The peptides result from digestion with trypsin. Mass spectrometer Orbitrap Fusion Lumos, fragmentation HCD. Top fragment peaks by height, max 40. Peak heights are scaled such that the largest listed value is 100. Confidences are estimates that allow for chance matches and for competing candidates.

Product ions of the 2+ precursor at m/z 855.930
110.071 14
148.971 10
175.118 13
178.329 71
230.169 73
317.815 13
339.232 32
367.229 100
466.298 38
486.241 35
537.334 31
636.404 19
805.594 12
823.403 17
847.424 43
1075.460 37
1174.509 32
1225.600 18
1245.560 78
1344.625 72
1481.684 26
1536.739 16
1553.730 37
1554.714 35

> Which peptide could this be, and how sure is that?
[+229.1629]-HVAVTNMNEHSSR (99%)

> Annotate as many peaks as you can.
b1 (367.229), y11 (1245.560), whole tag (230.169), y12 (1344.625), precursor-NH3(2+) (847.424), b2 (466.298), y9 (1075.460), y4 (486.241), a1 (339.232), y10 (1174.509), b3 (537.334), b4 (636.404), b9 (1225.600), b12 (1536.739), H immonium (110.071), y1 (175.118)

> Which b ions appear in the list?
b1, b2, b3, b4, b9 and b12.

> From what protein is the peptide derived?
Kinesin-1 heavy chain (KIF5B, P33176), residues 191 to 203 (shared; other genes: 2).

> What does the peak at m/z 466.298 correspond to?
The ion b2 accounts for m/z 466.298: the first 2 residues (HV), charge 1+.

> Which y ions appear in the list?
y1, y4, y9, y10, y11 and y12.